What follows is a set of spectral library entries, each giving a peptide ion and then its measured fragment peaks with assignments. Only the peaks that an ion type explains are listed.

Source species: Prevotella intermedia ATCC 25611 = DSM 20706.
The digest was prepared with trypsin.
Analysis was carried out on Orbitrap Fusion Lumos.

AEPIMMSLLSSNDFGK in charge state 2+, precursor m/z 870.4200
1329.616 | 823 y12
1198.574 | 841 y11
1067.535 | 913 y10
980.505 | 243 y9
867.420 | 722 y8
754.336 | 836 y7
667.306 | 307 y6
580.271 | 223 y5
473.225 | 219 PIMM internal
411.225 | 133 b4
404.144 | 110 SSND internal
351.204 | 186 y3
342.184 | 544 PIM internal
298.140 | 273 b3
211.144 | 774 PI internal
204.134 | 208 y2
201.087 | 135 b2
183.149 | 999 PI-CO internal
173.092 | 249 a2
Probability correct: 99%

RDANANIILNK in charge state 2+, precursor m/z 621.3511
1095.591 | 290 b10
981.548 | 624 b9
953.552 | 361 a9
868.463 | 867 b8
840.466 | 375 a8
755.379 | 999 b7
727.386 | 293 a7
642.295 | 615 b6
612.834 | 140 precursor-NH3 2+
487.324 | 175 y4
434.736 | 128 b8 2+
378.193 | 418 b7 2+
374.240 | 367 y3
321.651 | 208 b6 2+
261.155 | 683 y2
244.129 | 155 y2-NH3
147.112 | 540 y1
130.086 | 135 y1-NH3
129.102 | 843 y1-H2O
86.096 | 511 immonium L/I
Probability correct: 99%